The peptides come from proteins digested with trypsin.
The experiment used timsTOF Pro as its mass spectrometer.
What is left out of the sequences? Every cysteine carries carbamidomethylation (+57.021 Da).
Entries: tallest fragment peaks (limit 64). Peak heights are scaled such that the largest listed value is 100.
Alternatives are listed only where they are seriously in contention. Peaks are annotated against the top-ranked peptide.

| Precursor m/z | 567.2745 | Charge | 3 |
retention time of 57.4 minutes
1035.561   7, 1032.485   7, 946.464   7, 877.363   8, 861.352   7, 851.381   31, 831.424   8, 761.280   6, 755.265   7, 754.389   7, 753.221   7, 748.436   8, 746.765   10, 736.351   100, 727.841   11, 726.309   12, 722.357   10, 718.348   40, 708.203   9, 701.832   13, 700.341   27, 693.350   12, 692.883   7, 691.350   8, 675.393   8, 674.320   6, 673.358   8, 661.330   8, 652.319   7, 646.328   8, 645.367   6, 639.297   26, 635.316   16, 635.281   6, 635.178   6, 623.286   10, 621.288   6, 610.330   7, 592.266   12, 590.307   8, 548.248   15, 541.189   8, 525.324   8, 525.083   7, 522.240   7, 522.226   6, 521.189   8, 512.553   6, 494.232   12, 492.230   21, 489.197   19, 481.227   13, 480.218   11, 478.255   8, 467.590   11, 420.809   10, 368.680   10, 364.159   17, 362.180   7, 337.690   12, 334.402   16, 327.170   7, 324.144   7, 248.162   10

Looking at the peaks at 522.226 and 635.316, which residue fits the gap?
They sit 113.090 apart, and that matches leucine or isoleucine (L/I) (residue mass 113.084).

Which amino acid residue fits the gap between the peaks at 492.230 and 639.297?
Difference 147.067, in line with phenylalanine (F) (residue mass 147.068).

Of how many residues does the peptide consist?
The peptide is 15 residues long.

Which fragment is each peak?
248.162: y2 +TK | 492.230: y4 +ED | 639.297: y5 +F | 851.381: y7 +DP | 522.226: b5 | 635.316: b6 +I | 736.351: b7 +T | 368.680: b7++ | 621.288: y5-H2O | 718.348: b7-H2O | 831.424: b8-H2O | 946.464: b9-H2O | 494.232: a5 | 364.159: internal-PHE | 489.197: internal-DPFE

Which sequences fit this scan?
GTPHEITLDPFEDTK (prob. 99%)

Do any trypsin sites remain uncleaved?
Zero missed sites.

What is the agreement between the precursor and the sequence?
The m/z calculates to 567.2773, so the error is -4.9 ppm.

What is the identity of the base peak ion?
What appears at m/z 736.351 is b7, namely the first 7 residues (GTPHEIT), charge 1+.